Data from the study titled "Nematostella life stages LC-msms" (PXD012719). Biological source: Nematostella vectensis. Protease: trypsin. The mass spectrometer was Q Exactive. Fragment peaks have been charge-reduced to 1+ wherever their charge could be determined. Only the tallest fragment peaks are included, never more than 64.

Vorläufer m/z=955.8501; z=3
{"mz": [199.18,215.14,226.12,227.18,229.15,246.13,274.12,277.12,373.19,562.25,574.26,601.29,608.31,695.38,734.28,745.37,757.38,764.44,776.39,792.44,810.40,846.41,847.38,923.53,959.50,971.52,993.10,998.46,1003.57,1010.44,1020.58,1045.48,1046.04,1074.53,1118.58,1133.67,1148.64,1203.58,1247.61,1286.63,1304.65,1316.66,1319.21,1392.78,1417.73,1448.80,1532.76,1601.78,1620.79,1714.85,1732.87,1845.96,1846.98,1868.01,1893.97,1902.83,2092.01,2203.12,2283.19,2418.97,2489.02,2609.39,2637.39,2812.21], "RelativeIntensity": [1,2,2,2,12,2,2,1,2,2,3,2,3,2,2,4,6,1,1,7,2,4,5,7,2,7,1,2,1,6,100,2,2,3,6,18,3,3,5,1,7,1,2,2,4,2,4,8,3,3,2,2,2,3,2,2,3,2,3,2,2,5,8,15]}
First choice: KEANASGVTLFEGLDSILPPSRPSGLPL [0.99]
Formula: C128H209N33O41 | Intensity explained: 66% | Cleavages seen: 13 of 27 | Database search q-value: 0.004 | Residues the ladder does not order: K1-S6, G7-V8, T9-L10, E12-G13, P20-R22, P23-L26, P27-L28
Peak labels: 1020.58 (y10), 1133.67 (y11), 229.15 (y2), 2637.39 (b26), 1601.78 (b16-H2O), 971.52 (b10), 1304.65 (b13), 923.53 (y9), 1118.58 (b11), 757.38 (b8), 2609.39 (a26), 1417.73 (b14), 1532.76 (b15), 1714.85 (b17-H2O), 2283.19 (b22), 810.40 (b16++), 1845.96 (b18), 1732.87 (b17), 601.29 (b6), 227.18 (internal-IL), 1448.80 (y14), 215.14 (internal-TL), 1286.63 (b13-H2O), 199.18 (internal-IL-CO), 277.12 (internal-FE)